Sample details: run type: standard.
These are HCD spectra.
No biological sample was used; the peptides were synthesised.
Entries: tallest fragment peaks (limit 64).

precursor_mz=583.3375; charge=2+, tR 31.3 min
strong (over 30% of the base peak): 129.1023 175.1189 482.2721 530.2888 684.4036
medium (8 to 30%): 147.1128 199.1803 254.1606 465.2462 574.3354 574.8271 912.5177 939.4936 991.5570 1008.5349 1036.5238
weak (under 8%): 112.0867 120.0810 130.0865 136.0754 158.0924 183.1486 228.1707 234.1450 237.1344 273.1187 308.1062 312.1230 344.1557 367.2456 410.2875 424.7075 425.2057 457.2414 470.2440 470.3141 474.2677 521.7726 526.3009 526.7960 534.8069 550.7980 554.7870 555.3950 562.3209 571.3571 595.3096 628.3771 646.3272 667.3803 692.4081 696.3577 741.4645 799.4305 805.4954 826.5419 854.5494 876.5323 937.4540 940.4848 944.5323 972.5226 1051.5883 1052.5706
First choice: PRLDPILADR
Confidence in the match: 0.99
Alternative assignments: nothing close
Neutral mass: 1164.660 Da
Ion assignments: 112.0867 = Imm-R-NH3 | 158.0924 = y_1-NH3 | 175.1189 = y_1 | 237.1344 = b_2-NH3 | 254.1606 = b_2 | 273.1187 = y_2-NH3 | 344.1557 = y_3-NH3 | 367.2456 = b_3 | 457.2414 = y_4-NH3 | 465.2462 = b_4-NH3 | 474.2677 = y_4 | 482.2721 = b_4 | 526.3009 = y_9-NH3^2 | 534.8069 = y_9^2 | 574.3354 = precursor-H2O^2 | 574.8271 = precursor-NH3^2 | 667.3803 = y_6-NH3 | 684.4036 = y_6 | 692.4081 = b_6 | 799.4305 = y_7 | 805.4954 = b_7 | 876.5323 = b_8 | 912.5177 = y_8 | 991.5570 = b_9 | 1051.5883 = y_9-NH3